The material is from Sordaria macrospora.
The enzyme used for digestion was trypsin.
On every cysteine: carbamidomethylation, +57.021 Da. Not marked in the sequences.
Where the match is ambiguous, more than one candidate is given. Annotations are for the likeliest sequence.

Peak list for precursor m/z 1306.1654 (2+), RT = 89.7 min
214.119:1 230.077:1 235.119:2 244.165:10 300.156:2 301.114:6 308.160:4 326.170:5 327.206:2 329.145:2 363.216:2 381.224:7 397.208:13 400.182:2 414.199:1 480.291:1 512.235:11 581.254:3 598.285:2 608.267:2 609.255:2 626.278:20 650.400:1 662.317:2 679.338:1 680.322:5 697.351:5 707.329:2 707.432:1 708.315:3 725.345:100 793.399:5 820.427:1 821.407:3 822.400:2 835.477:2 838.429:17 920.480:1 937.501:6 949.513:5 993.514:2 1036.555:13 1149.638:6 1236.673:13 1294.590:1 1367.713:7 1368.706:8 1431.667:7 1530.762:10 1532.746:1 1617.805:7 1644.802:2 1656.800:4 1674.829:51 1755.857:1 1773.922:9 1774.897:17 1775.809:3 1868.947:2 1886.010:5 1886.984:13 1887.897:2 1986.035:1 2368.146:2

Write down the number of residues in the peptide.
25 residues long.

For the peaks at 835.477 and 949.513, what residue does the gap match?
Peak-to-peak difference 114.036; matches asparagine (N), residue mass 114.043.

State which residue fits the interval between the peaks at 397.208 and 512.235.
The gap equals 115.027 and corresponds to aspartate (D), which has a residue mass of 115.027.

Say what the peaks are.
b7	725.345
y16	1674.829
b6	626.278
b8	838.429
y18	1886.984
y12	1236.673
b4	397.208
y10	1036.555
b5	512.235
y14	1530.762
y2	244.165
y13 13C	1368.706
y3	381.224
y15	1617.805
y13	1367.713
int(ADN)	301.114
b9	937.501
y11	1149.638
b3	326.170
a7	697.351
y9	949.513
y16-H2O	1656.800
b3-H2O	308.160
b7-NH3	708.315
b8-NH3	821.407
y19^2	993.514
y8	835.477
b7-H2O	707.329
b18-NH3	1887.897
y18-H2O	1868.947
b6-NH3	609.255
b16-H2O	1644.802
int(DNV)	329.145
int(IAD)	300.156
b6-H2O	608.267
int(ADNV)	400.182
b23	2368.146
y3-H2O	363.216
int(HP)	235.119
a6	598.285
b9-NH3	920.480
y19	1986.035
y4	480.291
int(DN)	230.077
y6	650.400
int(IADN)	414.199
int(NV)	214.119
y17-H2O	1755.857
b8-H2O	820.427

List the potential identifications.
* [Gln->pyro-Glu]-QTIADNVLVGSYMSLSNQGGLVHPK | 99%

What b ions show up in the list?
b3, b4, b5, b6, b7, b8, b9 and b23.

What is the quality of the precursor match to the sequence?
+1.9 ppm, based on a calculated m/z of 1306.1629.

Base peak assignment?
m/z 725.345 is assigned as b7, that is, the first 7 residues (QTIADNV), charge 1+.